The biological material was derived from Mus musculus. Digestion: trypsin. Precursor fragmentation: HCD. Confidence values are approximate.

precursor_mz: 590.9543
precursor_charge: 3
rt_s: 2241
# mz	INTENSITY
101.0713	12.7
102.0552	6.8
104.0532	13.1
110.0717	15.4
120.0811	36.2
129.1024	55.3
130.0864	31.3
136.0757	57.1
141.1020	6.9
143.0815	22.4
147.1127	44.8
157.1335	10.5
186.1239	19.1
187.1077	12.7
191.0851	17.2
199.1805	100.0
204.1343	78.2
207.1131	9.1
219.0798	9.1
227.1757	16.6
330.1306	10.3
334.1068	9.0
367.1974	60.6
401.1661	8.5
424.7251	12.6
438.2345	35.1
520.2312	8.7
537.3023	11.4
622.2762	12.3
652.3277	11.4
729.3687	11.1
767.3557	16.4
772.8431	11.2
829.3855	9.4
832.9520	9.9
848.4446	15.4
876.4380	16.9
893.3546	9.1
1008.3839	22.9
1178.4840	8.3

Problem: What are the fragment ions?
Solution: {"147.1127": "y1", "204.1343": "y2", "367.1974": "y3", "438.2345": "y4", "537.3023": "y5", "652.3277": "y6", "767.3557": "y7", "772.8431": "y13++", "829.3855": "y14++", "227.1757": "b2", "729.3687": "b6", "876.4380": "b7", "129.1024": "y1-H2O", "130.0864": "y1-NH3", "186.1239": "y2-H2O", "187.1077": "y2-NH3", "199.1805": "a2", "848.4446": "a7", "330.1306": "internal DDV", "401.1661": "internal DDVA", "101.0713": "Q immonium", "102.0552": "E immonium", "120.0811": "F immonium", "136.0757": "Y immonium"}

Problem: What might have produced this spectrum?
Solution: LIERC(+57.02)GFQDDVAYGK
Estimated confidence: 99%

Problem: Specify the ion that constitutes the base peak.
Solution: The ion a2 accounts for m/z 199.1805: the first 2 residues (LI), charge 1+, minus CO.

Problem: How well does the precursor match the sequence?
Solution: We calculate m/z 590.9542, so the error is +0.2 ppm.